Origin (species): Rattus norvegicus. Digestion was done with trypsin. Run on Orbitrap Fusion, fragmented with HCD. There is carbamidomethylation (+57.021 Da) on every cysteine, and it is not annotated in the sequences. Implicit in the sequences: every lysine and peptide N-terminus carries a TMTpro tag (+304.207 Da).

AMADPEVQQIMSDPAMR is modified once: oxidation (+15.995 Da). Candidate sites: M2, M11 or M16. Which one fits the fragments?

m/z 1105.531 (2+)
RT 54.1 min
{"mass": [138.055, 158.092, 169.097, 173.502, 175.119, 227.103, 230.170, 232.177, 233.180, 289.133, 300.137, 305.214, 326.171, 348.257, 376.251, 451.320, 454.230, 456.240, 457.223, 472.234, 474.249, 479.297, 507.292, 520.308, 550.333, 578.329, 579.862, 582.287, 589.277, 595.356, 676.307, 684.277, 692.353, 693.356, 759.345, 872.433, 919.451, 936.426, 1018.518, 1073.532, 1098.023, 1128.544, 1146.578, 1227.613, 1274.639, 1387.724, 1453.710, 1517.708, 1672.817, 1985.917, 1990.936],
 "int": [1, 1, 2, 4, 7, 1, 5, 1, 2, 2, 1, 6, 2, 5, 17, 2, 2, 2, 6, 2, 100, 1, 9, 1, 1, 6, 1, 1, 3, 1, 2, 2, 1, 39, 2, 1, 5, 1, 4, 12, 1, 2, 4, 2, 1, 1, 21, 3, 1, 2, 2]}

The site that agrees with y4 at 474.249, y5 at 589.277 and y6 at 676.307 is M11 and not M16. There is a fit between b2 at 507.292, b3 at 578.329 and b4 at 693.356 and M11, and none between b2 at 507.292, b3 at 578.329 and b4 at 693.356 and M2. AMADPEVQQIM(ox)SDPAMR, modified at M11.

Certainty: 0.99
Interpreted peaks: {"y1-17": 158.09, "int. PA": 169.10, "y1": 175.12, "int. PE": 227.10, "y2-17": 289.13, "int. PAM": 300.14, "tag ion": 305.21, "int. PEV": 326.17, "a1": 348.26, "b1": 376.25, "int. PEVQ": 454.23, "y4-18": 456.24, "y4-17": 457.22, "y4": 474.25, "a2": 479.30, "b2": 507.29, "a3": 550.33, "b3": 578.33, "int. PEVQQ": 582.29, "y5": 589.28, "y6": 676.31, "b4": 693.36, "y7-64": 759.35, "y8-64": 872.43, "b6": 919.45, "y8": 936.43, "b7": 1018.52, "parent-64^2+": 1073.53, "y10-64": 1128.54, "b8": 1146.58, "y11-64": 1227.61, "b9": 1274.64, "b10": 1387.72, "y13-64": 1453.71, "y13": 1517.71, "b13-64": 1672.82}